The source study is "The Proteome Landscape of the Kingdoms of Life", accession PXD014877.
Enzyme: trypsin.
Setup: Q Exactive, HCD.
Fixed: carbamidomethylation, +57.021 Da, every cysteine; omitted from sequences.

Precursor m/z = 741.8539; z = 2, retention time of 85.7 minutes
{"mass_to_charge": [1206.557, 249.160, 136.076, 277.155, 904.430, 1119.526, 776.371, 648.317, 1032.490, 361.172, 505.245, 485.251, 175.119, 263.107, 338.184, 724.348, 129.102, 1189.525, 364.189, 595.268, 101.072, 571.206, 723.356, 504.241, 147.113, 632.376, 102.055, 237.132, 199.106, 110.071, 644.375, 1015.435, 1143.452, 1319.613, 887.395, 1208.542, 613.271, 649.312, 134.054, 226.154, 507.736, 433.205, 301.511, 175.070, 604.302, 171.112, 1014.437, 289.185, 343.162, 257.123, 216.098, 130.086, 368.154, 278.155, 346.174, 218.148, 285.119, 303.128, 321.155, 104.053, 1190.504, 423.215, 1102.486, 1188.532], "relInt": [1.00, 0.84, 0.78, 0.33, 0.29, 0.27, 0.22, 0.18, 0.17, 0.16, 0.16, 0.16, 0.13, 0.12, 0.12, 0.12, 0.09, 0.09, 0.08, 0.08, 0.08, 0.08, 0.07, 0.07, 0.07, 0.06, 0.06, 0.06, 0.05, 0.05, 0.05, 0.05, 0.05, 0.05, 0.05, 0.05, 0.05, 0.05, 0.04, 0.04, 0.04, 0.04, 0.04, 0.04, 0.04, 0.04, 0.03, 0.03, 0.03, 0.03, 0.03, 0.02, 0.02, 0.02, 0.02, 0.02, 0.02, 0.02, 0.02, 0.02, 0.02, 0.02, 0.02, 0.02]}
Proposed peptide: YLSSQQQYFYR
Conf.: secure, 99%
Modified residues: none
Explained intensity: 71%
Bonds covered: 9 of 10
Precursor neutral mass: 1481.693 Da
Peak annotations:
175.119: y1
338.184: y2
485.251: y3
648.317: y4
776.371: y5
904.430: y6
1032.490: y7
1119.526: y8
1206.557: y9
277.155: b2
364.189: b3
321.155: y2-NH3
887.395: y6-NH3
1102.486: y8-NH3
1188.532: y9-H2O
1189.525: y9-NH3
595.268: y9-NH3^2+
346.174: b3-H2O
433.205: b4-H2O
249.160: a2
175.070: internal SS
216.098: internal SQ
257.123: internal QQ
285.119: internal SSQ-H2O
303.128: internal SSQ
101.072: imm. Q
136.076: imm. Y